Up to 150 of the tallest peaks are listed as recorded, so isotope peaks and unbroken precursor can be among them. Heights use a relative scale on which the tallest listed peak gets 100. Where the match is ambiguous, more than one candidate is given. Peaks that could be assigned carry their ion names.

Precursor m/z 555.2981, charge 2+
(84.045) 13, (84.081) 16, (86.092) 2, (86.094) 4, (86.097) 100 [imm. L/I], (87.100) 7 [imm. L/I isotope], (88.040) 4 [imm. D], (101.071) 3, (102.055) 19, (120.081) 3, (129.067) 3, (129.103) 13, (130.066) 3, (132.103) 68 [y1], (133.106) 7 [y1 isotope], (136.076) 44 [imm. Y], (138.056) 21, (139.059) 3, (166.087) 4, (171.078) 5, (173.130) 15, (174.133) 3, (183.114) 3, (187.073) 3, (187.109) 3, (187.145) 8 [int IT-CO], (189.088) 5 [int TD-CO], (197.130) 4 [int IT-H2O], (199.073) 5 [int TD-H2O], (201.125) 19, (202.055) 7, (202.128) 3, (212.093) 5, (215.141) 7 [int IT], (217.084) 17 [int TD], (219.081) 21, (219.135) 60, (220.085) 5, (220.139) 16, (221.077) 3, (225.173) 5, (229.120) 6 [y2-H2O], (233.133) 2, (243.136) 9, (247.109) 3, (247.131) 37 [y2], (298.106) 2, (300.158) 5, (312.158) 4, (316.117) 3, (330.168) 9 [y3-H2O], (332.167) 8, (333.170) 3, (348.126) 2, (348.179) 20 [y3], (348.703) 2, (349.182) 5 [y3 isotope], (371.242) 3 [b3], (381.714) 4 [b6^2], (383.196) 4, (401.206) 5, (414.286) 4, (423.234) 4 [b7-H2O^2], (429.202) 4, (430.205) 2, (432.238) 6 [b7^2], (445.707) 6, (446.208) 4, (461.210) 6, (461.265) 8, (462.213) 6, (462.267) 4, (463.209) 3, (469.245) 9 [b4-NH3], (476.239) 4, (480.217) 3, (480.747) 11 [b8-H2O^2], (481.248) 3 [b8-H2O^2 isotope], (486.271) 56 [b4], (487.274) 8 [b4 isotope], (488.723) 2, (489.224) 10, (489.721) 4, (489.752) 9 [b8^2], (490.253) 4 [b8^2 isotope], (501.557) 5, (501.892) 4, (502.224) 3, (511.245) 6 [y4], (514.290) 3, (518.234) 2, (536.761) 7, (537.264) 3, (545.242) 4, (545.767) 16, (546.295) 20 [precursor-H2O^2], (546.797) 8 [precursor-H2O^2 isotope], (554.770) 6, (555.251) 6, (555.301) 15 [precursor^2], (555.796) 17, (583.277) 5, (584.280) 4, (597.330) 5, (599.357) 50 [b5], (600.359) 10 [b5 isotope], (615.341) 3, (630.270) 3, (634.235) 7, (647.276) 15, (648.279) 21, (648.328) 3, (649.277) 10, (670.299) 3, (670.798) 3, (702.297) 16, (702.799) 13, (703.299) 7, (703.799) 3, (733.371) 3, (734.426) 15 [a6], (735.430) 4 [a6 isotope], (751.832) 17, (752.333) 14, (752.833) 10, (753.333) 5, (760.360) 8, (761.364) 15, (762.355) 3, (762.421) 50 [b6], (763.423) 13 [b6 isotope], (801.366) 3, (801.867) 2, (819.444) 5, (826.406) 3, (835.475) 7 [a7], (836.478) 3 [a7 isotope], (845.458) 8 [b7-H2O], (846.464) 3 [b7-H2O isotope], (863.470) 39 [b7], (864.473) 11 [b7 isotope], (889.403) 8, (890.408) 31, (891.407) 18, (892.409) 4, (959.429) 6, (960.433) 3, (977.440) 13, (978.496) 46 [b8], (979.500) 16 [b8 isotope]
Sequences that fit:
  RITDLYTDL 99%
Modifications: none; Molecular formula: C49H80N12O17; Monoisotopic mass: 1108.5764 Da; Bonds covered: 6 of 8; Protein: Spectrin beta chain, non-erythrocytic 1 (SPTBN1, Q01082); Residues: 74-82; Measured neutral mass: 1108.582 Da
Likely co-fragmented peptide: AM[Oxidation]IEGEIESL/2 at m/z 554.27, with b2 = 219.081, y2 = 219.135, b3 = 332.167, b4 = 461.210, y4 = 461.265, b5 = 518.234, b6 = 647.276, b7 = 760.360, b8 = 889.403

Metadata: Sample organism: Homo sapiens. Sample conditions: run type: fraction series; strain: SK-N-MC expressing HLA-A*02:01; material: cells; health: Ewing sarcoma; treatment: interferon gamma; dose: 100 IU/mL; time: 24 h; extract: HLA class I peptides (bb7.2 immunoprecipitation); fraction: 3. Digestion enzyme: none used. Spectra were acquired by HCD fragmentation; the instrument was Orbitrap Fusion.